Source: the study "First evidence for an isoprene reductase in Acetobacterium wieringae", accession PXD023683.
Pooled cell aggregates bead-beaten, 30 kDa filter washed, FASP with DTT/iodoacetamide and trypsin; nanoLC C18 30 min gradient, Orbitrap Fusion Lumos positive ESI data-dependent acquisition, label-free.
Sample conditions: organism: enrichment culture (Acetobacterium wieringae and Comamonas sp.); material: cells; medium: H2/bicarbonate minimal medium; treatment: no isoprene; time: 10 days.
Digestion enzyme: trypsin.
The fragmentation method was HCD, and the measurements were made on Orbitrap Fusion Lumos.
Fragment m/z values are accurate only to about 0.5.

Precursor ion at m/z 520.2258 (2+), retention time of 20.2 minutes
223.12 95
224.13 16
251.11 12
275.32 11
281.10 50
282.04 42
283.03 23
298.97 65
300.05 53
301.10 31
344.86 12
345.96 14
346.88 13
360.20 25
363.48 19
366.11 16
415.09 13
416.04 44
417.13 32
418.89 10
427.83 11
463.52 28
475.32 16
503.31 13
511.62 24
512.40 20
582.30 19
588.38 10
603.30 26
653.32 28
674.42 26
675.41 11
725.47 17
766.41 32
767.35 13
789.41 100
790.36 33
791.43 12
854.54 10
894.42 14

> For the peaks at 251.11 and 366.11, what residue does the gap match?
Observed 115.00, residue mass 115.03, matched to aspartate (D).

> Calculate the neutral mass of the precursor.
The m/z less the proton mass (1.00728), all multiplied by 2, is 1038.437 Da.

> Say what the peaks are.
y7 at 789.41; a2 at 223.12; y7+i at 790.36; y6 at 674.42; y5 at 603.30; y3 at 360.20; y4 at 475.32; b3 at 366.11; b2 at 251.11; y6+i at 675.41

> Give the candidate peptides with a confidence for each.
#1 SYDAQDGQR (0.99)